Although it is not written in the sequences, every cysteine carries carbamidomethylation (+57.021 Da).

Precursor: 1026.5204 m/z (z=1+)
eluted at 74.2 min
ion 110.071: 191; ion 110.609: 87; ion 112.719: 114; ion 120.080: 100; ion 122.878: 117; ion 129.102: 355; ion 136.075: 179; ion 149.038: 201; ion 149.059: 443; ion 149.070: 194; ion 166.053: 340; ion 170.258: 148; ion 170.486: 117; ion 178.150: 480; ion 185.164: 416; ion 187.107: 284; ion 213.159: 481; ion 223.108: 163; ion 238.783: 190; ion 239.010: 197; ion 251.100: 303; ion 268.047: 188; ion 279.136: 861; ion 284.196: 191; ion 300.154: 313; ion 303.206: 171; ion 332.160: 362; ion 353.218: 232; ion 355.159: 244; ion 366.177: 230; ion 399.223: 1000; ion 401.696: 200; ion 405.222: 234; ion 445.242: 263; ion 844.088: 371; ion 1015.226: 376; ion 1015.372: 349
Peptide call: VLADVSYLM[Oxidation] (99%)
Mods: oxidation on M9; Mass error: +2.7 ppm; Intensity explained: 35%; Backbone bonds with an ion: 5 of 8; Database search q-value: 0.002; Stretches of unproven order: V1-L2, V5-Y7
Peaks accounted for: 136.075 (immonium Y) | 166.053 (y1) | 185.164 (a2) | 213.159 (b2) | 279.136 (y2) | 284.196 (b3) | 300.154 (int LAD) | 399.223 (b4)

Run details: Recorded for this sample: organism: Homo sapiens infected with Mycobacterium bovis BCG; strain: THP-1; material: macrophage-like cells (PMA-differentiated); treatment: infection with BCG-GFP; extract: HLA class I-bound peptides (W6/32 immunoprecipitation); fraction: pooled odd HPLC fractions. Sample preparation did not include digestion with a protease. Tandem mass spectra were obtained on Orbitrap Fusion Lumos.